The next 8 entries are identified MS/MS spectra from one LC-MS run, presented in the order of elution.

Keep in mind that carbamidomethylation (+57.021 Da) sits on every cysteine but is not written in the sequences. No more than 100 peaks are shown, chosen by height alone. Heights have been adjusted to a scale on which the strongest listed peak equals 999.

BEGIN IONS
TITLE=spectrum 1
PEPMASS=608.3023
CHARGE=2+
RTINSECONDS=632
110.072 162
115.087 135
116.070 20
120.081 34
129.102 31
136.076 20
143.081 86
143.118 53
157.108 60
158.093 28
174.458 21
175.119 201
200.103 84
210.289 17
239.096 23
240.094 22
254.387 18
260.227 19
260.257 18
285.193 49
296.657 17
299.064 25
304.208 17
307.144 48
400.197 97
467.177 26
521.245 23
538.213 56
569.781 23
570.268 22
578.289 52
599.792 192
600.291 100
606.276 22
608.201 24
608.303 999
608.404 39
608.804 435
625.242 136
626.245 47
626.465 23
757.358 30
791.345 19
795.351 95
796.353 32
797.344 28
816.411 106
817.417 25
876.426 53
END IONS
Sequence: RQDGSVNFHR
Chance of being right: 0.85
Mods: none
Theoretical neutral mass: 1214.5905 Da
Precursor mass error: -0.3 ppm
Bond coverage: 3 of 9
Annotated peaks: 110.072 = imm(H), 120.081 = imm(F), 157.108 = y1-H2O, 158.093 = y1-NH3, 175.119 = y1, 400.197 = b3, 521.245 = b9++, 599.792 = precursor-NH3++, 600.291 = precursor-NH3++ isotope, 608.303 = precursor++, 608.804 = precursor++ isotope, 757.358 = b7, 816.411 = y7, 817.417 = y7 isotope

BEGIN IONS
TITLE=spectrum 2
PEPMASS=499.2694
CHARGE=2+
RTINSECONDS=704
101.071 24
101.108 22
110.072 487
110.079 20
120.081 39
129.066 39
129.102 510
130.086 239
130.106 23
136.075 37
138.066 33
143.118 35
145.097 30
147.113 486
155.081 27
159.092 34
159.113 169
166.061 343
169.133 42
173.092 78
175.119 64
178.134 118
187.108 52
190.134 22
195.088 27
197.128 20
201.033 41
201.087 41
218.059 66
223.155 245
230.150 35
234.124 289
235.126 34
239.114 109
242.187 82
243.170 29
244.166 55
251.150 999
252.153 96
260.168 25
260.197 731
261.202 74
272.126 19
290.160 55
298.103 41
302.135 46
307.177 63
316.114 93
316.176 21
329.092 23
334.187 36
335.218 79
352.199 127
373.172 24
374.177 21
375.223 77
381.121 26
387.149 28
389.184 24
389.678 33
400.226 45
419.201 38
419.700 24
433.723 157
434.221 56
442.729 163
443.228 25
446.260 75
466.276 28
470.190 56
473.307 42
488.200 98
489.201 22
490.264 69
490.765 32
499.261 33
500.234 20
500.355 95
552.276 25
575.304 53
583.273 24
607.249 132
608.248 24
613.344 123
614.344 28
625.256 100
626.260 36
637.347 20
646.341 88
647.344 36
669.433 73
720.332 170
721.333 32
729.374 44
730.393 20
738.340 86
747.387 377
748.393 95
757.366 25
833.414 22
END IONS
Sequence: LHTAEADLK
Chance of being right: 0.99
Mods: none
Theoretical neutral mass: 996.5240 Da
Precursor mass error: +0.2 ppm
Bond coverage: 8 of 8
Taxon: Salmo salar
Annotated peaks: 101.108 = imm(K), 110.072 = imm(H), 129.102 = y1-H2O, 130.086 = y1-NH3, 130.106 = y1-H2O isotope, 145.097 = internal-TA-CO, 147.113 = y1, 155.081 = internal-TA-H2O, 173.092 = internal-TA, 201.087 = internal-AE, 223.155 = a2, 239.114 = internal-HT, 242.187 = y2-H2O, 243.170 = y2-NH3, 251.150 = b2, 252.153 = b2 isotope, 260.197 = y2, 261.202 = y2 isotope, 272.126 = internal-AEA, 298.103 = internal-EAD-H2O, 302.135 = internal-TAE, 316.114 = internal-EAD, 334.187 = b3-H2O, 352.199 = b3, 373.172 = internal-TAEA, 375.223 = y3, 387.149 = internal-AEAD, 433.723 = y8-H2O++, 434.221 = y8-H2O++ isotope, 442.729 = y8++, 443.228 = y8++ isotope, 446.260 = y4, 490.264 = precursor-H2O++, 490.765 = precursor-H2O++ isotope, 552.276 = b5, 575.304 = y5, 646.341 = y6, 647.344 = y6 isotope, 720.332 = b7-H2O, 721.333 = b7-H2O isotope, 729.374 = y7-H2O, 738.340 = b7, 747.387 = y7, 748.393 = y7 isotope, 833.414 = b8-H2O

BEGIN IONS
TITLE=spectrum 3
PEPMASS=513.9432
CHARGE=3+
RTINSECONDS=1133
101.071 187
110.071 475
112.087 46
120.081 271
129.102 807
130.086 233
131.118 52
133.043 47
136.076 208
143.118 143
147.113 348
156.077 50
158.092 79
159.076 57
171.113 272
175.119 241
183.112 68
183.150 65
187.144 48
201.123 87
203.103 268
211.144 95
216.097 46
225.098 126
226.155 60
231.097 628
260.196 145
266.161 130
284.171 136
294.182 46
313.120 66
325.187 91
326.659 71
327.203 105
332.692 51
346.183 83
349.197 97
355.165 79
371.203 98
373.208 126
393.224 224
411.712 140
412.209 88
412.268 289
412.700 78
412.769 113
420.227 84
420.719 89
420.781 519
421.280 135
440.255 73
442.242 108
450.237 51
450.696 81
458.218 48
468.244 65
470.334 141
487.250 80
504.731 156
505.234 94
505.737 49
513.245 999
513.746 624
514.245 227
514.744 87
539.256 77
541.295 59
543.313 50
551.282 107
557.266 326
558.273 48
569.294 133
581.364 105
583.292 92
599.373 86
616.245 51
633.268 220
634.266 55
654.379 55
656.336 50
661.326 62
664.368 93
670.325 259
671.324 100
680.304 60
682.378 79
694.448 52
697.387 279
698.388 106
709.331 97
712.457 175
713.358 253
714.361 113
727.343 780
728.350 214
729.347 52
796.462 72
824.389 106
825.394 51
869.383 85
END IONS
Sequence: QDKLTLQGVDASHK
Chance of being right: 0.99
Mods: none
Theoretical neutral mass: 1538.8053 Da
Precursor mass error: +1.6 ppm
Bond coverage: 7 of 13
Annotated peaks: 101.071 = a1, 110.071 = imm(H), 129.102 = y1-H2O, 130.086 = y1-NH3, 147.113 = y1, 216.097 = a2, 266.161 = y2-H2O, 284.171 = y2, 355.165 = b3-NH3, 371.203 = y3, 412.700 = y8-NH3++, 442.242 = y4, 468.244 = b4-NH3, 539.256 = y5-H2O, 557.266 = y5, 558.273 = y5 isotope, 569.294 = b5-NH3, 656.336 = y6, 682.378 = b6-NH3, 713.358 = y7, 714.361 = y7 isotope, 824.389 = y8-NH3, 825.394 = y8-NH3 isotope

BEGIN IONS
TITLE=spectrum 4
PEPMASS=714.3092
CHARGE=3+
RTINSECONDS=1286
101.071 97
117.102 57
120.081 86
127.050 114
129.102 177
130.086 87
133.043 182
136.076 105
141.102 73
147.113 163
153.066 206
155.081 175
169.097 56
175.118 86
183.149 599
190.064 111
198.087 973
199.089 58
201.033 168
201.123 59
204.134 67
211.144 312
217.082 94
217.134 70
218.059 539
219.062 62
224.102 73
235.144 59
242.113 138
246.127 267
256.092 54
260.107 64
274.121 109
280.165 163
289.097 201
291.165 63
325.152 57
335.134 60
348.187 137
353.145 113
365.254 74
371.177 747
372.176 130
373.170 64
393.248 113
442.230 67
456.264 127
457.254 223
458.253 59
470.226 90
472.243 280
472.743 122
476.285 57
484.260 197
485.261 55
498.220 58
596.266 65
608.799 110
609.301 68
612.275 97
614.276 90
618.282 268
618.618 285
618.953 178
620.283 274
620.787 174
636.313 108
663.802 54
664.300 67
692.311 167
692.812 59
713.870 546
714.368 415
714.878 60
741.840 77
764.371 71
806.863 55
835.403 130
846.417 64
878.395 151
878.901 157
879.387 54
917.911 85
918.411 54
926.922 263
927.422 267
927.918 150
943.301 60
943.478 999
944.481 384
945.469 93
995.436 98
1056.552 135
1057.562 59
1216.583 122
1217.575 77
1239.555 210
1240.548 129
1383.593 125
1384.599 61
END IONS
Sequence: GCAPGSEVGSPFCAQCKGSGK
Chance of being right: 0.99
Mods: only the fixed ones
Theoretical neutral mass: 2139.9136 Da
Precursor mass error: -3.7 ppm
Bond coverage: 16 of 20
Annotated peaks: 101.071 = imm(Q), 120.081 = imm(F), 129.102 = y1-H2O, 130.086 = y1-NH3, 133.043 = imm(C(cam)), 147.113 = y1, 190.064 = a2, 204.134 = y2, 218.059 = b2, 219.062 = b2 isotope, 224.102 = internal-PGS-H2O, 242.113 = internal-PGS, 289.097 = b3, 291.165 = y3, 348.187 = y4, 373.170 = internal-GSEV, 470.226 = internal-PGSEV, 476.285 = y5, 498.220 = y9++, 618.282 = y18+++, 618.618 = y18+++ isotope, 618.953 = y18+++ 2nd isotope, 620.283 = y11++, 620.787 = y11++ isotope, 636.313 = y6, 663.802 = y12++, 664.300 = y12++ isotope, 692.311 = y13++, 692.812 = y13++ isotope, 741.840 = y14++, 764.371 = y7, 835.403 = y8, 878.395 = y17++, 878.901 = y17++ isotope, 917.911 = y18-H2O++, 918.411 = y18-H2O++ isotope, 926.922 = y18++, 927.422 = y18++ isotope, 927.918 = y18++ 2nd isotope, 995.436 = y9, 1239.555 = y11, 1240.548 = y11 isotope, 1383.593 = y13, 1384.599 = y13 isotope

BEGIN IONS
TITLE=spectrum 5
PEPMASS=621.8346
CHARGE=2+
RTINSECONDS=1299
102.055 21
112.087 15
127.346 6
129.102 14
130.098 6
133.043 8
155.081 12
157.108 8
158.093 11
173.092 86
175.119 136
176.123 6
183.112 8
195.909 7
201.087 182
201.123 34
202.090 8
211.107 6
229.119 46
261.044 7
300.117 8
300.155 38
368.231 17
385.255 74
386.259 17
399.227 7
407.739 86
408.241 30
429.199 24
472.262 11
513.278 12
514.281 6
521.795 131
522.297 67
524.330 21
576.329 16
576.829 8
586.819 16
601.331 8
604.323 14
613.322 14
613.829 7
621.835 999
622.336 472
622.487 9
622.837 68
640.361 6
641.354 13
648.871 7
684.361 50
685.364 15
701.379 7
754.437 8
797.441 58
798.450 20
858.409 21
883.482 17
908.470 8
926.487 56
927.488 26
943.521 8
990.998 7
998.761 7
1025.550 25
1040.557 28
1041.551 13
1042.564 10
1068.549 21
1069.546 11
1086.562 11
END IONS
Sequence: AEVELCRPLR
Chance of being right: 0.99
Mods: only the fixed ones
Theoretical neutral mass: 1241.6550 Da
Precursor mass error: -0.3 ppm
Bond coverage: 5 of 9
Annotated peaks: 102.055 = imm(E), 112.087 = imm(R-NH3), 133.043 = imm(C(cam)), 157.108 = y1-H2O, 158.093 = y1-NH3, 173.092 = a2, 175.119 = y1, 176.123 = y1 isotope, 201.087 = b2, 201.123 = internal-EV-CO, 202.090 = b2 isotope, 211.107 = internal-EV-H2O, 229.119 = internal-EV, 300.155 = b3, 368.231 = y3-NH3, 385.255 = y3, 386.259 = y3 isotope, 399.227 = y6-NH3++, 407.739 = y6++, 408.241 = y6++ isotope, 429.199 = b4, 472.262 = y7++, 513.278 = y8-NH3++, 521.795 = y8++, 522.297 = y8++ isotope, 524.330 = y4-NH3, 613.322 = precursor-NH3++, 613.829 = precursor-NH3++ isotope, 621.835 = precursor++, 622.336 = precursor++ isotope, 622.837 = precursor++ 2nd isotope, 684.361 = y5-NH3, 685.364 = y5-NH3 isotope, 797.441 = y6-NH3, 798.450 = y6-NH3 isotope, 858.409 = b7, 926.487 = y7-NH3, 927.488 = y7-NH3 isotope, 943.521 = y7, 1025.550 = y8-NH3, 1040.557 = a9, 1068.549 = b9, 1069.546 = b9 isotope

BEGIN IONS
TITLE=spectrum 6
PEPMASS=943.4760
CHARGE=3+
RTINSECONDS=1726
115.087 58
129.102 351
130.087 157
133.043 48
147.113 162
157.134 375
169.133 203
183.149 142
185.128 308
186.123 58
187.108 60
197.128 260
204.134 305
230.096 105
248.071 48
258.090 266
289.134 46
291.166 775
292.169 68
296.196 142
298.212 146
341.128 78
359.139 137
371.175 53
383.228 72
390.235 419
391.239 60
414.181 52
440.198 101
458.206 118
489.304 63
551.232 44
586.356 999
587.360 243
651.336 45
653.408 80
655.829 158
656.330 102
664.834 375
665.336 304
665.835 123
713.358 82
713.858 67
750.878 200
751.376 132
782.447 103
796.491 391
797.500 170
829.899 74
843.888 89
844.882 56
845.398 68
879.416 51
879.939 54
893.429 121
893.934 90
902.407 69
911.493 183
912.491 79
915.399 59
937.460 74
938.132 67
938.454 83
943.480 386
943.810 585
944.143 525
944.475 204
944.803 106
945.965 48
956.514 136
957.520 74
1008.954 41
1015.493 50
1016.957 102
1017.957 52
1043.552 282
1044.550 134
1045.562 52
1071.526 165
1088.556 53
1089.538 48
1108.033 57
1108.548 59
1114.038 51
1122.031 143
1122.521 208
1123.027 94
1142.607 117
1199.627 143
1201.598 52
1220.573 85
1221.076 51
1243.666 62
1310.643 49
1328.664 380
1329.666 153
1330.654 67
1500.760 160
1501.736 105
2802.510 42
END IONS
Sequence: AILAQREECKEPCTVSCPIPVVSGK
Chance of being right: 0.99
Mods: only the fixed ones
Theoretical neutral mass: 2827.4031 Da
Precursor mass error: +1.1 ppm
Bond coverage: 20 of 24
Taxon: Salmo salar
Annotated peaks: 129.102 = y1-H2O, 130.087 = y1-NH3, 133.043 = imm(C(cam)), 147.113 = y1, 157.134 = a2, 169.133 = internal-PV-CO, 185.128 = b2, 186.123 = y2-H2O, 187.108 = y2-NH3, 197.128 = internal-PV, 204.134 = y2, 230.096 = internal-PC-CO, 248.071 = internal-SC, 258.090 = internal-PC, 289.134 = internal-CK, 291.166 = y3, 292.169 = y3 isotope, 296.196 = internal-PVV, 298.212 = b3, 341.128 = internal-PCT-H2O, 359.139 = internal-PCT, 371.175 = internal-CPI, 383.228 = internal-PVVS, 390.235 = y4, 391.239 = y4 isotope, 458.206 = internal-PCTV, 489.304 = y5, 586.356 = y6, 587.360 = y6 isotope, 653.408 = b6, 655.829 = b11-H2O++, 656.330 = b11-H2O++ isotope, 664.834 = b11++, 665.336 = b11++ isotope, 665.835 = b11++ 2nd isotope, 713.358 = b12++, 713.858 = b12++ isotope, 750.878 = y14++, 751.376 = y14++ isotope, 782.447 = b7, 796.491 = y8, 797.500 = y8 isotope, 843.888 = b14++, 893.429 = b15++, 893.934 = b15++ isotope, 911.493 = b8, 912.491 = b8 isotope, 937.460 = precursor-H2O+++, 956.514 = y9, 957.520 = y9 isotope, 1016.957 = b17++, 1043.552 = y10, 1044.550 = y10 isotope, 1045.562 = y10 2nd isotope, 1071.526 = b9, 1122.031 = b19++, 1142.607 = y11, 1199.627 = b10, 1243.666 = y12, 1310.643 = b11-H2O, 1328.664 = b11, 1329.666 = b11 isotope, 1500.760 = y14

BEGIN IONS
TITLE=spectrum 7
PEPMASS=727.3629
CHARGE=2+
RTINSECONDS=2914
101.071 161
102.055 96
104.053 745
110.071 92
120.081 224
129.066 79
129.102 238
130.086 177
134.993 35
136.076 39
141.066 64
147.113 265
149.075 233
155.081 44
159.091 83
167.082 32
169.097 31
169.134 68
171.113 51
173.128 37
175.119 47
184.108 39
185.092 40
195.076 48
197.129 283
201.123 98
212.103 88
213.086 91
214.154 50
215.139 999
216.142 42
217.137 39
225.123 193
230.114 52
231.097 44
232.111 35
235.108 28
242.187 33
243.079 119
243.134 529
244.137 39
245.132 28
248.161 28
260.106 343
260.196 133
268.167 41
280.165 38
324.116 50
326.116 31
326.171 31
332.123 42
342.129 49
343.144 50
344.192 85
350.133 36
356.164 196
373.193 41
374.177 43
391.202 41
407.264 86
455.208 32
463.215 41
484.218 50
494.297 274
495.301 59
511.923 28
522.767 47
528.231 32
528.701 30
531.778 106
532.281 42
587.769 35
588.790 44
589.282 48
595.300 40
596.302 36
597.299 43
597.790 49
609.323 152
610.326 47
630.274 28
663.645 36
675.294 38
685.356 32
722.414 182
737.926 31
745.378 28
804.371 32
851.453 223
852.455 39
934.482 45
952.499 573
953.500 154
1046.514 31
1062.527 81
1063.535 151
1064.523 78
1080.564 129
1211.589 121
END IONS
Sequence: ELMQTELDSFLK
Chance of being right: 0.99
Mods: none
Theoretical neutral mass: 1452.7170 Da
Precursor mass error: -4.0 ppm
Bond coverage: 10 of 11
Taxon: Salmo salar
Annotated peaks: 101.071 = imm(Q), 102.055 = a1, 104.053 = imm(M), 120.081 = imm(F), 129.102 = y1-H2O, 130.086 = y1-NH3, 147.113 = y1, 212.103 = internal-QT-H2O, 213.086 = internal-TE-H2O, 215.139 = a2, 216.142 = a2 isotope, 217.137 = internal-LM-CO, 225.123 = b2-H2O, 230.114 = internal-QT, 231.097 = internal-TE, 232.111 = internal-MQ-CO, 235.108 = internal-SF, 242.187 = y2-H2O, 243.134 = b2, 244.137 = b2 isotope, 245.132 = internal-LM, 260.106 = internal-MQ, 260.196 = y2, 332.123 = internal-DSF-H2O, 350.133 = internal-DSF, 356.164 = b3-H2O, 373.193 = internal-LMQ, 374.177 = b3, 407.264 = y3, 463.215 = internal-LDSF, 484.218 = b4-H2O, 494.297 = y4, 495.301 = y4 isotope, 531.778 = y9-H2O++, 532.281 = y9-H2O++ isotope, 597.299 = y10-H2O++, 597.790 = y10-NH3++, 609.323 = y5, 610.326 = y5 isotope, 722.414 = y6, 851.453 = y7, 852.455 = y7 isotope, 934.482 = y8-H2O, 952.499 = y8, 953.500 = y8 isotope, 1063.535 = y9-NH3, 1080.564 = y9, 1211.589 = y10

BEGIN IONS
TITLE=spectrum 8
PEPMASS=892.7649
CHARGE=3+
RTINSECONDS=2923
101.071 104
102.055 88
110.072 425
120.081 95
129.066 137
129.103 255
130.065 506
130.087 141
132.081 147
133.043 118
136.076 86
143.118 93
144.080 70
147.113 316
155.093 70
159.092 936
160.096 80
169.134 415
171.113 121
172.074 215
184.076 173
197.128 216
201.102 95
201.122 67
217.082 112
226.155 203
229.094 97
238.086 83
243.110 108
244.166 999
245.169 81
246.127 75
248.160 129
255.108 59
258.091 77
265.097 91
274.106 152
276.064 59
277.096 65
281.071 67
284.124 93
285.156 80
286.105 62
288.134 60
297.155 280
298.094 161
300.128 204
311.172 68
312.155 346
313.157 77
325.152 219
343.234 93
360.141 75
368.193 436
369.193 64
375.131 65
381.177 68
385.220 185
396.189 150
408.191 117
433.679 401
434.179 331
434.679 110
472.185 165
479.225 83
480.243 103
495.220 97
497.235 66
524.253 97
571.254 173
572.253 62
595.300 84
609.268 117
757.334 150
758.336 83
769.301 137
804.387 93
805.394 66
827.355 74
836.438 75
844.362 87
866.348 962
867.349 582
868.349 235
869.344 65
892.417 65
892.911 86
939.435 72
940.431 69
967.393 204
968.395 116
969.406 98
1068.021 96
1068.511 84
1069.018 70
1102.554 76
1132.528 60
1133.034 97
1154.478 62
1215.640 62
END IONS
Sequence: AGNGLESYTM[Oxidation]AVNHLADLTTEEVPK
Chance of being right: 0.90
Mods: oxidation on M10
Theoretical neutral mass: 2675.2749 Da
Precursor mass error: -0.7 ppm
Bond coverage: 10 of 24
Taxon: Salmo salar
Annotated peaks: 101.071 = a2, 102.055 = imm(E), 110.072 = imm(H), 129.066 = b2, 129.103 = y1-H2O, 130.087 = y1-NH3, 136.076 = imm(Y), 147.113 = y1, 226.155 = y2-H2O, 229.094 = internal-GNG, 243.110 = b3, 244.166 = y2, 245.169 = y2 isotope, 285.156 = internal-NGL, 300.128 = b4, 343.234 = y3, 360.141 = internal-TEE, 396.189 = b5-NH3, 524.253 = b6-H2O, 1068.021 = y19++, 1102.554 = y10, 1132.528 = y20++, 1133.034 = y20++ isotope, 1215.640 = y11

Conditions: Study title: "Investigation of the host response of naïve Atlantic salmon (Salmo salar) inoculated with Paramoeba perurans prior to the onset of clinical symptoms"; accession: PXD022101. Origin (species): Salmo salar. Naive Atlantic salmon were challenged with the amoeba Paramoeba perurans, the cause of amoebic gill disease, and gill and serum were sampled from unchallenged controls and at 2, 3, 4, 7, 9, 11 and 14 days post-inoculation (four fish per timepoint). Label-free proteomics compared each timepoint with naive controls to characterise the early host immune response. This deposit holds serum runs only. Sample details: material: blood serum. Protease for the digest: trypsin. Spectra were recorded on Q Exactive using HCD fragmentation.